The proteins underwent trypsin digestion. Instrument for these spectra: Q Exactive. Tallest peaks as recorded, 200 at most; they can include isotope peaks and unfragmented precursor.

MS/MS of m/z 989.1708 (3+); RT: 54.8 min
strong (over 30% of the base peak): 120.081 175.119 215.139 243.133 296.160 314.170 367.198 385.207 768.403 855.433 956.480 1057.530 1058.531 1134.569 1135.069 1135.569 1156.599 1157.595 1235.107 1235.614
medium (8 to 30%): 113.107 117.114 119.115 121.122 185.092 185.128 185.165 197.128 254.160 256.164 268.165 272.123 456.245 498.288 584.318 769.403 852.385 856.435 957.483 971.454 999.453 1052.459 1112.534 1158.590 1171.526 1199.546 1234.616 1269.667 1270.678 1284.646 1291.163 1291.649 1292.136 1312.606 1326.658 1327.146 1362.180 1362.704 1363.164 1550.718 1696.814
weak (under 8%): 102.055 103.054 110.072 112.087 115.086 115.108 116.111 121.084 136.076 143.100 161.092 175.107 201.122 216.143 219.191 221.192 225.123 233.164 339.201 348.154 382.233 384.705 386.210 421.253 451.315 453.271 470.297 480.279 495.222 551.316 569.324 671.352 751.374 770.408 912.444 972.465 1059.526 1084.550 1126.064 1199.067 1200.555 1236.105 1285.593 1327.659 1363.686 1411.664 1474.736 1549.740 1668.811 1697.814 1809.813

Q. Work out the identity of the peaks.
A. 1057.530 y9 | 215.139 a2 | 1156.599 y10 | 1135.069 y20^2+i | 768.403 y6 | 1134.569 y20^2 | 1058.531 y9+i | 243.133 b2 | 855.433 y7 | 296.160 b3-H2O | 314.170 b3 | 956.480 y8 | 175.119 y1 | 385.207 b4 | 1157.595 y10+i | 1135.569 y20^2+2i | 1235.107 y22^2+i | 1235.614 y22^2+2i | 367.198 b4-H2O | 769.403 y6+i | 957.483 y8+i | 1234.616 y22^2 | 256.164 internal-LAA | 185.128 internal-LA | 1291.163 y23^2 | 185.092 internal-SP | 856.435 y7+i | 1270.678 y11+i | 119.115 reporter | 117.114 reporter | 113.107 reporter | 1269.667 y11 | 1158.590 y10+2i | 1696.814 b16 | 1326.658 y24^2 | 498.288 b5 | 121.122 reporter | 254.160 internal-PR | 584.318 y4 | 272.123 internal-SPS | 1362.180 y25^2 | 1697.814 b16+i | 1236.105 y22^2+3i | 1549.740 b15 | 495.222 internal-PSYF | 480.279 b5-H2O | 470.297 a5 | 136.076 imm. Y | 1059.526 y9+2i | 421.253 y3 | 1474.736 b14-H2O | 569.324 b6 | 201.122 internal-VT | 116.111 reporter | 751.374 y6-NH3 | 384.705 y6^2 | 1126.064 y20-NH3^2 | 1199.067 y21^2 | 551.316 b6-H2O | 1363.686 b13 | 348.154 internal-PSY | 1668.811 a16 | 115.108 reporter | 225.123 b2-H2O | 671.352 y5 | 102.055 a1 | 386.210 b4+i | 770.408 y6+2i | 216.143 a2+i | 112.087 imm. R-NH3

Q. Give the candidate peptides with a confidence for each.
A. {"ELAALAEPRPGEEEGFIVTTSPSYFVR": "99%"}